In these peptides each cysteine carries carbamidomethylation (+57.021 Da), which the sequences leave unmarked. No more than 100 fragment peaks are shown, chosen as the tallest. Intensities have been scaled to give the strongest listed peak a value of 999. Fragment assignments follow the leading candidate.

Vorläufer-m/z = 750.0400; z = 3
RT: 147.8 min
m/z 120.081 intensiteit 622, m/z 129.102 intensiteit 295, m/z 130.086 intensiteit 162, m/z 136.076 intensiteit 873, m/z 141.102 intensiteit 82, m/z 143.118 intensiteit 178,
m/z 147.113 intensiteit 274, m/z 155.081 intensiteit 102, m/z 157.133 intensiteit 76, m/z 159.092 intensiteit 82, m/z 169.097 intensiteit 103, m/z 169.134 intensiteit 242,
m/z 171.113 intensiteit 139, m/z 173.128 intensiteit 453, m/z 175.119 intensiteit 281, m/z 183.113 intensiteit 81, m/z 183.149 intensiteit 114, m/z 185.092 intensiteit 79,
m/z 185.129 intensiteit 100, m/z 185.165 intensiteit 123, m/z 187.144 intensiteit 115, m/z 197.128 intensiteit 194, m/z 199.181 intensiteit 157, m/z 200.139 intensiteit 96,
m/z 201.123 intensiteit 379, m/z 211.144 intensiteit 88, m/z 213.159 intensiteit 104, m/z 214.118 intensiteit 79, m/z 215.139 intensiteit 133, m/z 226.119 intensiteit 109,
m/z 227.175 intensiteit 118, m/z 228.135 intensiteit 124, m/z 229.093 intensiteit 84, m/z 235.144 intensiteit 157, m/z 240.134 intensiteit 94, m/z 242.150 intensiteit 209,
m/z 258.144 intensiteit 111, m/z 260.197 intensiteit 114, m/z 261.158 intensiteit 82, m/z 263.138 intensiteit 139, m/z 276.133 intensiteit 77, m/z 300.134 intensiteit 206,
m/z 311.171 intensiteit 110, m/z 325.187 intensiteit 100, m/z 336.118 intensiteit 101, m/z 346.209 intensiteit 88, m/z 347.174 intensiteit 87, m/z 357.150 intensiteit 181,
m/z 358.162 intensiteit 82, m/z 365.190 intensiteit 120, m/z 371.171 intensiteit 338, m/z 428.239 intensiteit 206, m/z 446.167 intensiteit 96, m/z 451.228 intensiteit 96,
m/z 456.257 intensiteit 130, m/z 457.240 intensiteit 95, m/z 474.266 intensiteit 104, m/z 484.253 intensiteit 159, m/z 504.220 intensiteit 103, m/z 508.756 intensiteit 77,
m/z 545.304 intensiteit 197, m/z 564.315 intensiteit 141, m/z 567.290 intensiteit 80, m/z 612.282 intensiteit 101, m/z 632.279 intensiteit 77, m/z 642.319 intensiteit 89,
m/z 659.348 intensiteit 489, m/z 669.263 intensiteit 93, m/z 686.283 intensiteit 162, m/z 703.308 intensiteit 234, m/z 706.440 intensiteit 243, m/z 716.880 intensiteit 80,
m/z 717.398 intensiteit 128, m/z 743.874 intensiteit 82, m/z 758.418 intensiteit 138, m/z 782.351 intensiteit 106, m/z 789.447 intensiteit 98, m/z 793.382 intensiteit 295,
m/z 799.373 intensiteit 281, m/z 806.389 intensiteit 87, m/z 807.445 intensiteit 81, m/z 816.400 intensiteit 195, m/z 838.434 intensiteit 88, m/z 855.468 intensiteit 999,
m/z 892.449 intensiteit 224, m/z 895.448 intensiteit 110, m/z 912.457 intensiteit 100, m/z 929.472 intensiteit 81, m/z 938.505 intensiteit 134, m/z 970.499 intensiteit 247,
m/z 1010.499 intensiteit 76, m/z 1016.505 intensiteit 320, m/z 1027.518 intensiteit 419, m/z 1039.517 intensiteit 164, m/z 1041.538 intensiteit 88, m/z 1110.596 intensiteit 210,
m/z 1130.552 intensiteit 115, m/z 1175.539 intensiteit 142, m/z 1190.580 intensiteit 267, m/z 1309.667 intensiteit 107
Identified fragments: 120.08 is Imm-F, 129.10 is y1-H2O, 130.09 is y1-NH3, 136.08 is Imm-Y, 147.11 is y1, 157.13 is internal AL-CO, 169.13 is internal PV-CO, 185.13 is internal AL, 197.13 is internal PV, 199.18 is internal LL-CO, 200.14 is y2-H2O, 201.12 is y2-NH3, 214.12 is internal VN, 227.18 is internal LL, 229.09 is b2, 242.15 is internal LQ, 276.13 is internal QF, 311.17 is internal PVN, 336.12 is internal YGD, 346.21 is y3, 347.17 is internal FQA, 357.15 is b3, 428.24 is y8 2+, 456.26 is y4-H2O, 457.24 is y4-NH3, 474.27 is y4, 504.22 is b4, 545.30 is y5, 632.28 is b5, 642.32 is y6-NH3, 659.35 is y6, 686.28 is b6-NH3, 758.42 is y7, 799.37 is b7-NH3, 816.40 is b7, 838.43 is y8-NH3, 855.47 is y8, 912.46 is b8-NH3, 970.50 is y9, 1010.50 is y10-NH3, 1027.52 is y10, 1190.58 is y11
First choice: NNQFQALLQYGDPVNAQQAK isolated at M+1
Probability correct: 0.90
Also possible: none in contention
Mods: none
Formula: C98H151N29O32
Matched intensity: 53%
Bond coverage: 15 of 19
From protein: Polypyrimidine tract-binding protein 2 (PTBP2, Q9UKA9)
Position in protein: 216-235
Species: Homo sapiens
Stretches of unproven order: A6-L7, L8-Q9, Q18-A19

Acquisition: Derived from Homo sapiens. The sample: run type: fraction series; strain: HEK293; material: cells; dose: 250 µg peptide; fraction: 04. Proteins were subjected to digestion with trypsin. Precursor fragmentation: HCD.